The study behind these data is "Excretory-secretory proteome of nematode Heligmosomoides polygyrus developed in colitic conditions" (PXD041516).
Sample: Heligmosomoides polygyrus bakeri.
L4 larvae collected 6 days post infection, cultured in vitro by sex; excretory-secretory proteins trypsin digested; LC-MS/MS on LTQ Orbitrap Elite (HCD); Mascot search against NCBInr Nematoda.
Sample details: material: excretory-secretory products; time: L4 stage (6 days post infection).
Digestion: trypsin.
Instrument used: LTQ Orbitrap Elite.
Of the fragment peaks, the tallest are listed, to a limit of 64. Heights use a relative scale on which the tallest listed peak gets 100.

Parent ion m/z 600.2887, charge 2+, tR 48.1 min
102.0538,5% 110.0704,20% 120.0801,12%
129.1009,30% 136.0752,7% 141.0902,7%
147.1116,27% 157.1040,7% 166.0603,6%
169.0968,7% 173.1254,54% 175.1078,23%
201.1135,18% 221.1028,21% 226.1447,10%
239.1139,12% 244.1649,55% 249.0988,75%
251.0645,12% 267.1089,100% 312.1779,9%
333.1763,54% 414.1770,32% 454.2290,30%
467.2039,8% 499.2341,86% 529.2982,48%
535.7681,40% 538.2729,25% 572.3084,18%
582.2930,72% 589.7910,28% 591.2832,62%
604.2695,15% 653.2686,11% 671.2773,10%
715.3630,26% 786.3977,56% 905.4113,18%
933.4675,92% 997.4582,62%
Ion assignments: 147.11 y1+ +K; 333.18 y3+ +GE; 529.30 y5+ +PV; 715.36 y7+ +DA; 786.40 y8+ +A; 933.47 y9+ +F; 535.77 y10++ +H; 267.11 b2+ +EH; 414.18 b3+ +F; 671.28 b6+ +ADA; 129.10 y1-H2O+; 249.10 b2-H2O+; 467.20 b4-H2O+; 653.27 b6-H2O+; 102.05 a1+; 239.11 a2+; 591.28 prec-H2O++; 169.10 int(AP); 110.07 immonium H; 120.08 immonium F
Rank 1: EHFADAPVGEK [99%]
Molecular formula: C53H78N14O18 | Theoretical neutral mass: 1198.5619 Da | Error: +0.8 ppm | Share of listed intensity explained: 56% | Source protein: BZIP domain-containing protein (HPBE_LOCUS8975, A0A183FNB5) | Measured neutral mass: 1198.563 Da | Residues the ladder does not order: D5-A6, P7-V8, G9-E10